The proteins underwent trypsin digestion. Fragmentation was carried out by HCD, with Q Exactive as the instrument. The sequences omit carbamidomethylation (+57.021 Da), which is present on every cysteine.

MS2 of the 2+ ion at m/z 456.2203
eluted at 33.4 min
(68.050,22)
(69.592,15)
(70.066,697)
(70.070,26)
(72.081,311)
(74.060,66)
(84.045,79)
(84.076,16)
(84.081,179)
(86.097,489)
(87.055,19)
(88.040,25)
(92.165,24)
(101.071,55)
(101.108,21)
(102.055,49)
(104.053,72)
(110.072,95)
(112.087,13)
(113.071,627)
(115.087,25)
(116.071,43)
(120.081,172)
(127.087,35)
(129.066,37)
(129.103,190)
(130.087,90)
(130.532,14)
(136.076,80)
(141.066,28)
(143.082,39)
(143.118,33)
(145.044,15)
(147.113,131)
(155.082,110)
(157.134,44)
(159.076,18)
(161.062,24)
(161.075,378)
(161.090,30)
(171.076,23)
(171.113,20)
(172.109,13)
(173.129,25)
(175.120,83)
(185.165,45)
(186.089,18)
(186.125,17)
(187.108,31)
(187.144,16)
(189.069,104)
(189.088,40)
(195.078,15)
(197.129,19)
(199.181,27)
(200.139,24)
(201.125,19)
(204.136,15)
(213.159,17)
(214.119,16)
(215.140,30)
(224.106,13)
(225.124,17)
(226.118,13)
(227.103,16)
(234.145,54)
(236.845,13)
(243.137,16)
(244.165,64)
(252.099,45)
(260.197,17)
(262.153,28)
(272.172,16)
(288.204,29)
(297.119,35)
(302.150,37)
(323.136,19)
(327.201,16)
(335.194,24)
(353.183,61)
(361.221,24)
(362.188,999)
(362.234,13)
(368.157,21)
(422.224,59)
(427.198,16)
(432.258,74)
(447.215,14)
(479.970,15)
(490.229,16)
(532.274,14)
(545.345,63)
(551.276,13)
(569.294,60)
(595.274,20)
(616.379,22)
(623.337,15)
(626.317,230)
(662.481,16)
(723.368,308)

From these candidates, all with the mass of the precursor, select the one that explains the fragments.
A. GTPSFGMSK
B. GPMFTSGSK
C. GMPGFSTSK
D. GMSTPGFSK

Candidate C. Matched b and y ions per candidate: 4 for A, 4 for B, 9 for C and 5 for D.

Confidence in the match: 99%
Peak labels:
70.066 imm P
74.060 imm T
84.081 imm K-17
101.108 imm K
104.053 imm M
120.081 imm F
127.087 int. PG-28
129.103 y1-18
130.087 y1-17
147.113 y1
155.082 int. PG
161.075 a2
161.090 int. ST-28
171.076 int. ST-18
189.069 b2
189.088 int. ST
234.145 y2
302.150 int. PGF
335.194 y3
353.183 y7-18^2
362.188 y7^2
422.224 y4
447.215 p-18^2
490.229 int. PGFST
569.294 y5
626.317 y6
723.368 y7